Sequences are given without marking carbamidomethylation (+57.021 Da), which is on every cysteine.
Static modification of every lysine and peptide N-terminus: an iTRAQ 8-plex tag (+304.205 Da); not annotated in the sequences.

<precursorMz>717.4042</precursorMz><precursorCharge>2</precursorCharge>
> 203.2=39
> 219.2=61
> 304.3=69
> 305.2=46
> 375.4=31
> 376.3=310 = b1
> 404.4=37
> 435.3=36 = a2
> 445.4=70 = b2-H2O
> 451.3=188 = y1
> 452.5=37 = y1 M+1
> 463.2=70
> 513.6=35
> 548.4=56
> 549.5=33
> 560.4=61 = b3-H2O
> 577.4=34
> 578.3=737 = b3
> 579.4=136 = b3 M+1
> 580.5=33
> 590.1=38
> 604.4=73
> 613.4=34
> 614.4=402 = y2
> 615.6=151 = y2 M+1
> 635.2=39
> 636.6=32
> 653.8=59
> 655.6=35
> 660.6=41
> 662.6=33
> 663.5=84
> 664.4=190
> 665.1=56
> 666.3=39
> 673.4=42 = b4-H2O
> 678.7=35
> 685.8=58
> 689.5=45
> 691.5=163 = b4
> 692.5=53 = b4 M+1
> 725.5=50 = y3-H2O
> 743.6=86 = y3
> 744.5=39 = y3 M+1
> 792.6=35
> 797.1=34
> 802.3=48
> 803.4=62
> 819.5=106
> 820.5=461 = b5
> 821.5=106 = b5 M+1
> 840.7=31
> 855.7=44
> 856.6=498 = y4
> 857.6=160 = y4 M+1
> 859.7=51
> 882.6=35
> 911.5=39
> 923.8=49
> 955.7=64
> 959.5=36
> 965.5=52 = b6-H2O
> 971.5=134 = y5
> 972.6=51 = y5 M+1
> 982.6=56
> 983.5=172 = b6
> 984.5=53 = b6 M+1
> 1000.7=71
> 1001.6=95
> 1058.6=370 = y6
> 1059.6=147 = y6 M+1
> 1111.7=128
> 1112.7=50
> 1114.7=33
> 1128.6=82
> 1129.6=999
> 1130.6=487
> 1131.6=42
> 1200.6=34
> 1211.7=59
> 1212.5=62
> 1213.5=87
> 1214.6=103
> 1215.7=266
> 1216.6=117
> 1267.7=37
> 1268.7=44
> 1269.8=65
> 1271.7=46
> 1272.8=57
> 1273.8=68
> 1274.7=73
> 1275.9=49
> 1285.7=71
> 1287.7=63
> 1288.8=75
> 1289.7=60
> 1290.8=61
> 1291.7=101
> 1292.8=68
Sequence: ASDLEYK (0.99)
PTMs: only the fixed ones; Molecular formula: C50[13C]14H104N14[15N]2O20; Explained intensity: 45%; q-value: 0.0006; Observed mass: 1432.794 Da

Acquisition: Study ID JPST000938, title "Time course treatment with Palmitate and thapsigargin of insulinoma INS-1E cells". The sample is from Rattus rattus. Experimental condition: material: INS-1E insulinoma cells; strain: INS-1E. The proteins had been digested by trypsin. Fragmentation: CID; instrument: LTQ Orbitrap Velos. Expect fragment mass errors of up to 0.5 m/z.